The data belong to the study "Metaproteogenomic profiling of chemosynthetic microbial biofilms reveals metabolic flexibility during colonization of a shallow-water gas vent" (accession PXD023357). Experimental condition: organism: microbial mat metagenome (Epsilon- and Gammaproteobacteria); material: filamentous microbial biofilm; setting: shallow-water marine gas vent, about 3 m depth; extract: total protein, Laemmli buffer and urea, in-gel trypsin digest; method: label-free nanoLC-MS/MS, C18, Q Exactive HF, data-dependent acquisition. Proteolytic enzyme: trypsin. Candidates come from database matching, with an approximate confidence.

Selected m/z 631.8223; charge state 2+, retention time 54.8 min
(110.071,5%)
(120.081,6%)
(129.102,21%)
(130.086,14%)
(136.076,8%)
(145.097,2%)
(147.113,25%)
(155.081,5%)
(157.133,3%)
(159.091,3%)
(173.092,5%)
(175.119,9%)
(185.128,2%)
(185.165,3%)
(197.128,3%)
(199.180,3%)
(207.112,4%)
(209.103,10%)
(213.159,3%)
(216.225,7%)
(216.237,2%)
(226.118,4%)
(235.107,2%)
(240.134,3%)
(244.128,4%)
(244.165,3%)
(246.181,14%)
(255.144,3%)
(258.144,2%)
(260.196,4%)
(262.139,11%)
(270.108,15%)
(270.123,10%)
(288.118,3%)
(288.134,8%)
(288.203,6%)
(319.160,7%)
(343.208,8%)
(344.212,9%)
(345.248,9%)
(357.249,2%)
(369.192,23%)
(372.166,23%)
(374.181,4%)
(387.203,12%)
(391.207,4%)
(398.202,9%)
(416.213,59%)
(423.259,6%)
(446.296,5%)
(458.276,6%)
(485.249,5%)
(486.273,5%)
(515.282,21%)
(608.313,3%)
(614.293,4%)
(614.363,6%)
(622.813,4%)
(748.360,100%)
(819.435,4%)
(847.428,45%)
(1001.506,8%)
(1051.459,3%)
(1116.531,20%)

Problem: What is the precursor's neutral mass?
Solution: Using (m/z − 1.00728) × 2, the mass is 1261.630 Da.

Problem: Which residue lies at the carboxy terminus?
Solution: Residue: lysine (K).

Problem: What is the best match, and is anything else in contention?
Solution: AYRIEDVPGDK
Est. probability: 99%
Other possibilities: none

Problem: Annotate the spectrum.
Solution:
748.360	b6
416.213	y4
847.428	b7
147.113	y1
515.282	y5
129.102	y1-H2O
1116.531	b10
270.108	internal-PGD
130.086	y1-NH3
262.139	y2
398.202	y4-H2O
1001.506	b9
136.076	immonium Y
319.160	y3
155.081	internal-PG
819.435	a7
622.813	precursor-H2O++
207.112	a2
374.181	b3-NH3
391.207	b3
244.128	y2-H2O
197.128	internal-VP
258.144	y5++
235.107	b2

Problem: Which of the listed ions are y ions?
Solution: y1, y2, y3, y4 and y5.

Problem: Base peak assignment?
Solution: It is b6 at m/z 748.360: the first 6 residues (AYRIED), charge 1+.

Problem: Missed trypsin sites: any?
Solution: Total missed: 1 (after R3).